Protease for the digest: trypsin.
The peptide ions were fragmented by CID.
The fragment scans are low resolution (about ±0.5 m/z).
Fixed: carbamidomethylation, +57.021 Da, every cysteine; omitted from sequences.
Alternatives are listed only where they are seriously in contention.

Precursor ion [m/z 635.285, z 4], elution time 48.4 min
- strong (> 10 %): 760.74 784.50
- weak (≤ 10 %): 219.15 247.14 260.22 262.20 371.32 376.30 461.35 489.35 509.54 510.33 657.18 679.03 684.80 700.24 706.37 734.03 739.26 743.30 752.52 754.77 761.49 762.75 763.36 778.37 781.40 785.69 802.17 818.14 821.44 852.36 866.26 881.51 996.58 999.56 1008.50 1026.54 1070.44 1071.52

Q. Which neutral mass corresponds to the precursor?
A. The expression (m/z − 1.00728) × 4 evaluates to 2537.111 Da.

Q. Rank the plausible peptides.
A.
1. STAYM[+15.9949]THQVFNSHHSETEM[+15.9949]LR (confident)

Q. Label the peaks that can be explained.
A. y16^3+ (657.18); b13^2+ or y18^3+ (760.74); y19^3+ (784.50)

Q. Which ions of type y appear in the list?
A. y16 and y19.

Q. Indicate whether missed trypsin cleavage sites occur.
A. The peptide contains none.

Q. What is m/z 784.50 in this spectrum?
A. m/z 784.50 = y19^3+; the last 19 residues (AYMTHQVFNSHHSETEMLR), charge 3+.

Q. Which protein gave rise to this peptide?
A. Glycine dehydrogenase (decarboxylating) (gcvP, Q6MPZ6, Bdellovibrio bacteriovorus), residues 467 to 487.